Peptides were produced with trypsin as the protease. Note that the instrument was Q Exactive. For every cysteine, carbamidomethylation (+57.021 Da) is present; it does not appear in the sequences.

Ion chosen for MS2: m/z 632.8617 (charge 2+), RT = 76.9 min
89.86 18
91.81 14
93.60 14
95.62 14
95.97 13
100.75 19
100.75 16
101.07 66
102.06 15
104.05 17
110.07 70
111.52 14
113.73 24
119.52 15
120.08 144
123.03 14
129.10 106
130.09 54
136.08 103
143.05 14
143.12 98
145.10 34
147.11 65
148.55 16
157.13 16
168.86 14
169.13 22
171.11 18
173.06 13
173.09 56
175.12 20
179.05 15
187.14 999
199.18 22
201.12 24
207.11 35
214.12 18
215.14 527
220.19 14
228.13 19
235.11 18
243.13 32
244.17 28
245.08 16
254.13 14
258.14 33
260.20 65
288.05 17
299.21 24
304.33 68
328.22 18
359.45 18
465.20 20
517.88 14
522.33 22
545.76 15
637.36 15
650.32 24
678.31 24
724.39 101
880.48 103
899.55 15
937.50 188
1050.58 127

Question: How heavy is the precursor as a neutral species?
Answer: The neutral mass is 1263.709 Da, from (m/z − 1.00728) × 2.

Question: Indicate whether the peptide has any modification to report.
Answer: No modification to report.

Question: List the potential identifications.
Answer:
* TLLGGVSDYVIK (99%)

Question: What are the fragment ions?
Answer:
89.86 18 ?
91.81 14 ?
93.60 14 ?
95.62 14 ?
95.97 13 ?
100.75 19 ?
100.75 16 ?
101.07 66 ?
102.06 15 ?
104.05 17 ?
110.07 70 ?
111.52 14 ?
113.73 24 ?
119.52 15 ?
120.08 144 ?
123.03 14 ?
129.10 106 y1-18
130.09 54 y1-17
136.08 103 imm(Y)
143.05 14 ?
143.12 98 int. LG-28
145.10 34 ?
147.11 65 y1
148.55 16 ?
157.13 16 ?
168.86 14 ?
169.13 22 ?
171.11 18 int. LG
173.06 13 ?
173.09 56 ?
175.12 20 ?
179.05 15 ?
187.14 999 a2
199.18 22 ?
201.12 24 ?
207.11 35 ?
214.12 18 int. GGV
215.14 527 b2
220.19 14 ?
228.13 19 int. LGG
235.11 18 ?
243.13 32 ?
244.17 28 ?
245.08 16 ?
254.13 14 ?
258.14 33 ?
260.20 65 y2
288.05 17 ?
299.21 24 ?
304.33 68 ?
328.22 18 b3
359.45 18 ?
465.20 20 int. VSDY
517.88 14 ?
522.33 22 y4
545.76 15 ?
637.36 15 y5
650.32 24 ?
678.31 24 ?
724.39 101 y6
880.48 103 y8
899.55 15 ?
937.50 188 y9
1050.58 127 y10

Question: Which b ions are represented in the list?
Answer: b2 and b3.

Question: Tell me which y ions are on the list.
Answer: y1, y2, y4, y5, y6, y8, y9 and y10.